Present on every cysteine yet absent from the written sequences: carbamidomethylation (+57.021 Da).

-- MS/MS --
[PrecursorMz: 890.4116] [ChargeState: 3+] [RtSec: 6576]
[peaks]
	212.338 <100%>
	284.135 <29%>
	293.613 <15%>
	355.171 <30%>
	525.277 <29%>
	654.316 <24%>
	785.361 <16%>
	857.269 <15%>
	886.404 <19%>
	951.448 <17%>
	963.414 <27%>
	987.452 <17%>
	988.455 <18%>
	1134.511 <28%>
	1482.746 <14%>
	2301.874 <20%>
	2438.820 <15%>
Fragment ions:
- y3, 284.135
- y4, 355.171
- y5, 525.277
- y6, 654.316
- y7, 785.361
- y8, 886.404
- b9, 963.414
- y9, 987.452
- y9 isotope, 988.455
- y10, 1134.511
Putative peptide: WGEAGAEYVVESTGVFTTMEK[+42.0106]AGAH
Confidence in the match: 0.90
Theoretical neutral mass: 2668.2115 Da
Cleavages seen: 9 of 24
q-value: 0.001
Neutral mass: 2668.213 Da

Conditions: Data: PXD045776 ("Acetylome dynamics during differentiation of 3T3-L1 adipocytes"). The sample was taken from Mus musculus. Sample conditions: strain: 3T3-L1; material: differentiating adipocyte cells; extract: acetyl-lysine peptide immunoaffinity enrichment. The proteins underwent trypsin digestion. Spectrometer: Q Exactive HF.